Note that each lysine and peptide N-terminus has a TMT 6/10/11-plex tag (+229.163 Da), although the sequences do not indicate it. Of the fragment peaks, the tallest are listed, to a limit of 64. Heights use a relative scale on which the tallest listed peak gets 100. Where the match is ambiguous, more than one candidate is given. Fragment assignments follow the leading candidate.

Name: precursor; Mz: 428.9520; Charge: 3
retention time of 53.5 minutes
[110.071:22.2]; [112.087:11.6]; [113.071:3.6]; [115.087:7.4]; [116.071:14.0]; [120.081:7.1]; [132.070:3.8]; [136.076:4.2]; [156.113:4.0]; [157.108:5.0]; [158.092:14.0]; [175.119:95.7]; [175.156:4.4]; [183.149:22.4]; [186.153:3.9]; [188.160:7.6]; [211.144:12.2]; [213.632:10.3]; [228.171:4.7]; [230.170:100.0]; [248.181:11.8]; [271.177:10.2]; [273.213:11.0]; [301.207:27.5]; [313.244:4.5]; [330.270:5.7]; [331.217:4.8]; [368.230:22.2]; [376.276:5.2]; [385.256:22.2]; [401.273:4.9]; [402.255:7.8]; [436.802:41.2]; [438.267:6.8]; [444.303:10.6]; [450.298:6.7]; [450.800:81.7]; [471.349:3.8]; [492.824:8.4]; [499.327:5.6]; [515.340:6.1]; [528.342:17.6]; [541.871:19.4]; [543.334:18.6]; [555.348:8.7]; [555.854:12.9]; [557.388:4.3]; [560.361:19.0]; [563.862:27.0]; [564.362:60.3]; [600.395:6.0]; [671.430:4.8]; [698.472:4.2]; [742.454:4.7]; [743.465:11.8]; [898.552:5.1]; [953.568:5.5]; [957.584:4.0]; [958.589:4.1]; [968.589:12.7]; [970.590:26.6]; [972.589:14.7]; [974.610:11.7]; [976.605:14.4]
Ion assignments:
- tag ion, 230.170
- y1, 175.119
- b4++, 450.800
- b1, 301.207
- y3-NH3, 368.230
- y3, 385.256
- b3, 543.334
- y1-NH3, 158.092
- imm(R-NH3), 112.087
- a1, 273.213
- y2-NH3, 271.177
- y6++, 492.824
- a2, 402.255
- a3, 515.340
- internal ELK, 600.395
- b5++, 499.327
- y1-H2O, 157.108
Top candidate: AELKPLR
Chance of being right: 90%
Modifications: only the fixed ones | Chemical formula: C53[13C]8H107N13[15N]2O14 | Precursor mass error: +0.8 ppm | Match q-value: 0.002 | Protein: Biotin--protein ligase (HLCS, P50747) | Position in protein: 626-632 | Order not shown by the fragments: E2-L3

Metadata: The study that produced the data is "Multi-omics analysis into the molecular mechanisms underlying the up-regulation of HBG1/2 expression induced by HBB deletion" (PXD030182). The analysed material came from Homo sapiens. Experimental condition: strain: HUDEP2; material: cells; mixed conditions: wild type and HBB knockout. Proteolysis was carried out with trypsin. Acquisition: HCD on LTQ Orbitrap.